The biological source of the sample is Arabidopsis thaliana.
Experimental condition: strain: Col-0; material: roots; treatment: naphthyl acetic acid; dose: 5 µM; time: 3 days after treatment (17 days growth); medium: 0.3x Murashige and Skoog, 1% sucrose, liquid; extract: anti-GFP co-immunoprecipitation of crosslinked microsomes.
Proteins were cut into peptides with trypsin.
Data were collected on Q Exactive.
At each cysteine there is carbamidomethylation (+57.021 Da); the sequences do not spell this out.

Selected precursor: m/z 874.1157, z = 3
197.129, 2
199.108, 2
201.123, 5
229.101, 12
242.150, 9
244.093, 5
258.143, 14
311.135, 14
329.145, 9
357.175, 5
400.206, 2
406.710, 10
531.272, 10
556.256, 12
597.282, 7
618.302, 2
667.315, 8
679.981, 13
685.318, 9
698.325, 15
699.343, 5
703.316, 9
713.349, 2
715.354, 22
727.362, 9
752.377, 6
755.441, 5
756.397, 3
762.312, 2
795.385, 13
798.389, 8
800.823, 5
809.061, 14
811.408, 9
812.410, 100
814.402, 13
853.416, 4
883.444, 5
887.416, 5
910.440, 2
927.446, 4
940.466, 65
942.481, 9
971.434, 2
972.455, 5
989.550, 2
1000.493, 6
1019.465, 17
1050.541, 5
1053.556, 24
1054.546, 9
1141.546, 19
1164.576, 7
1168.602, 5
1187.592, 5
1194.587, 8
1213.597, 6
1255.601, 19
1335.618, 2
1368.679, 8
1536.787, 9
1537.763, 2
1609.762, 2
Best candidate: EAQINEIELQQASLLGAPPSPMQR
Est. probability: 0.99
Not ruled out: none
Modified residues: none
Monoisotopic mass: 2619.3327 Da
Precursor mass error: -2.8 ppm
Matched intensity: 55%
Source protein: Mitochondrial import receptor subunit TOM9-2 (TOM9-2, Q9FNC9)
Position in protein: 74-97
Species: Arabidopsis thaliana
Observed mass: 2619.325 Da
Assignments: internal-SL (201.12), internal-PM (229.10), internal-QI (242.15), internal-NE (244.09), b3-18 (311.14), b3 (329.15), internal-INE (357.18), y7^2 (406.71), y4 (531.27), y5 (618.30), b6-18 (667.32), b6 (685.32), y6-17 (698.33), y6 (715.35), y7-17 (795.39), b7 (798.39), y7 (812.41), y8 (883.44), b8 (927.45), y9 (940.47), y10 (1053.56), b10 (1168.60)